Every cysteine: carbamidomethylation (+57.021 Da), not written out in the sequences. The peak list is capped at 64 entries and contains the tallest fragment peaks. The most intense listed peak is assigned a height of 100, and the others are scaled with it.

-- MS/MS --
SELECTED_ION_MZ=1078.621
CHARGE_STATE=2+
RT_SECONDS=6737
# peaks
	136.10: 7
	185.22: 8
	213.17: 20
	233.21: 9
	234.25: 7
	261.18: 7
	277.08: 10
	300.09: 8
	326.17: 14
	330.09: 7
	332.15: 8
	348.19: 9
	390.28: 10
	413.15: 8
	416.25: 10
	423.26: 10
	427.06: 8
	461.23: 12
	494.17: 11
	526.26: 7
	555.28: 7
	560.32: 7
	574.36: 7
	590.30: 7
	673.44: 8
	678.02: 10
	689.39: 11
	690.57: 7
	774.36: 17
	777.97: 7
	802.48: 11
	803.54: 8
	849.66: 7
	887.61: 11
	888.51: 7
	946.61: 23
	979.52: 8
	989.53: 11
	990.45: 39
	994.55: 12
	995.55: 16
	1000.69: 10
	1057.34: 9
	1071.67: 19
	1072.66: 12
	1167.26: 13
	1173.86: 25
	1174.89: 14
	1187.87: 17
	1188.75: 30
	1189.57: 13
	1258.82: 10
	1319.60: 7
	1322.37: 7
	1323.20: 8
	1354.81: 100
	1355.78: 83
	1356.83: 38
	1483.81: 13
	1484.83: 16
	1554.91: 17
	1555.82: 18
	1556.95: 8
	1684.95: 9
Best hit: IVLFEAEPSVALISSLAGALR
Estimated probability: 0.99
Formula: C99H166N24O29 | Monoisotopic mass: 2155.2253 Da | Backbone bonds with an ion: 10 of 20 | Neutral mass: 2155.227 Da | Specificity: one end was not made by the enzyme | Residues whose order the peaks leave open: I1-V2, F4-E5, P8-V10, S14-A17, G18-R21
Peaks accounted for:
- 416.25: y4
- 774.36: y8
- 887.61: y9
- 1000.69: y10
- 1071.67: y11
- 1354.81: y14
- 678.02: y14++
- 1483.81: y15
- 1554.91: y16
- 777.97: y16++
- 213.17: b2
- 326.17: b3
- 673.44: b6
- 802.48: b7
- 185.22: a2
- 574.36: a5
- 888.51: y9 isotope
- 1072.66: y11 isotope
- 1355.78: y14 isotope
- 1555.82: y16 isotope

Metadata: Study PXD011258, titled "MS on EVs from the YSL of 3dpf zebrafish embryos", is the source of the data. The origin of the sample is Danio rerio. Embryos dissociated with collagenase I; exosomes isolated from supernatant by ultracentrifugation; GFP-trap enrichment; nanoLC C18 100 min gradient on Orbitrap Fusion, HCD with ion trap MS2. Recorded for this sample: material: extracellular vesicles. Cleavage enzyme: trypsin. Fragmentation: HCD; instrument: LTQ Orbitrap. Fragment masses are of low resolution, good to about 0.5 m/z.